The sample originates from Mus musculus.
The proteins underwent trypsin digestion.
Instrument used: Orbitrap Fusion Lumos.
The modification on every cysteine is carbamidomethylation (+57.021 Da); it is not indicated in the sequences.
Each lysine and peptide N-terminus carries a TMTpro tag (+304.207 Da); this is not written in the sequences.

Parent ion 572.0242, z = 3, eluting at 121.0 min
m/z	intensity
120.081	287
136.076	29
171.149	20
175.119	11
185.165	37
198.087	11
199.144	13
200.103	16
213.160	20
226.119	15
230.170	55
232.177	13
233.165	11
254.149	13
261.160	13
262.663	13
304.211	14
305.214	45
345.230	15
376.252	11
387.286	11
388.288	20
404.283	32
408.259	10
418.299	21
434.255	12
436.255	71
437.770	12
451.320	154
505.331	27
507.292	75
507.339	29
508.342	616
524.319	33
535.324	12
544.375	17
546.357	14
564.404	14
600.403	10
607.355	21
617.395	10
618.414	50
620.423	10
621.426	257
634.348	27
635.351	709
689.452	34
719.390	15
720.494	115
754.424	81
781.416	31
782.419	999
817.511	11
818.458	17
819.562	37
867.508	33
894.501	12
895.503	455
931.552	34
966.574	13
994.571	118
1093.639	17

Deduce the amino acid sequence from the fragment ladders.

A neutral mass of 1713.051 Da follows from the precursor at m/z 572.0242 with charge 3+.

y ions in order from the C-terminus, measured from water plus a proton (19.018):
y1 451.320: +432.302 = K(+304.21)
y2 508.342: +57.022 = G
y3 621.426: +113.084 = L/I
y4 720.494: +99.068 = V
y5 819.562: +99.068 = V
Last y ion to MH+: 894.50 = a gap, left open

From the N-terminus, the b series, with one proton (1.007) as its origin:
b1 436.255: +435.248 = M with the terminal +304.21
b2 507.292: +71.037 = A
b3 635.351: +128.059 = Q
b4 782.419: +147.068 = F
b5 895.503: +113.084 = L/I
b6 994.571: +99.068 = V
b7 1093.639: +99.068 = V
End of the b ladder to MH+ - H2O: 602.41 = a gap, left open

Match = MAQFLVVLGK, mass (calc.) = 1713.051 Da. Note that the steps do not separate L from I.

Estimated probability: 99%
Fragment assignments: 120.081 imm(F); 171.149 int VV-28; 185.165 int LV-28; 199.144 int VV; 200.103 int AQ; 213.160 int LV; 233.165 int FL-28; 261.160 int FL; 305.214 cleaved tag; 408.259 a1; 436.255 b1; 451.320 y1; 507.292 b2; 508.342 y2; 607.355 a3; 621.426 y3; 635.351 b3; 720.494 y4; 754.424 a4; 782.419 b4; 819.562 y5; 867.508 a5; 895.503 b5; 966.574 a6; 994.571 b6; 1093.639 b7